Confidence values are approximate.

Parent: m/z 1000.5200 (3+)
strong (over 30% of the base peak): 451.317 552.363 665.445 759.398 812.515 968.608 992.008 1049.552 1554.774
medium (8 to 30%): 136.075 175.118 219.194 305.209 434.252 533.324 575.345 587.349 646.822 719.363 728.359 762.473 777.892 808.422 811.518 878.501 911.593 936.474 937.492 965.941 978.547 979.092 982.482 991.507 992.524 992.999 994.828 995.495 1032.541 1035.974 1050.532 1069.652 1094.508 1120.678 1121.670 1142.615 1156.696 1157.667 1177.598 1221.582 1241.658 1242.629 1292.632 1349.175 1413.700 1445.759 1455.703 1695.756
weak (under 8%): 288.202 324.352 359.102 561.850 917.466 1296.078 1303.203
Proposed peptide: [+304.2054]-EVGW[+31.9898]GALGADYVC[+57.0215]ESTGVFLTK[+304.2054]
Confidence: fairly high, 85%
Modifications: an iTRAQ 8-plex tag on the N-terminus, dioxidation on W4, carbamidomethylation on C13 and an iTRAQ 8-plex tag on K22
Elemental formula: C120[13C]14H207N31[15N]2O42S
Monoisotopic mass: 2998.5207 Da
Precursor mass error: +5.8 ppm
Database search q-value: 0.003
Protein: Glyceraldehyde-3-phosphate dehydrogenase (GapC1, Q9M7R4)
Location: 122-143
Protein's organism: Phaeodactylum tricornutum
Residues whose order the peaks leave open: G3-W4, G5-A6, G8-A9, C13-E14
Assignments:
ion	m/z
y1+	451.317
y2+	552.363
y3+	665.445
y4+	812.515
y5+	911.593
y6+	968.608
y7+	1069.652
y8+	1156.696
y10+	1445.759
y16++	1032.541
b1+	434.252
b2+	533.324
b4+	808.422
b6+	936.474
b7+	1049.552
b9+	1177.598
b10+	1292.632
b11+	1455.703
b12+	1554.774
precursor-NH3+++	994.828
imm. Y	136.075

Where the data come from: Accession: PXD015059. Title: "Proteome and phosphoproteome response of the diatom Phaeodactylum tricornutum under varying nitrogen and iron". Sample source (organism): Phaeodactylum tricornutum. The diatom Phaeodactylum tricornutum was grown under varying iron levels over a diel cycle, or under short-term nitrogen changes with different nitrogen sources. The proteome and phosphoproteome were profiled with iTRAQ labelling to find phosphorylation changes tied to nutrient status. The digestion used trypsin. Spectrometer: LTQ Orbitrap Velos.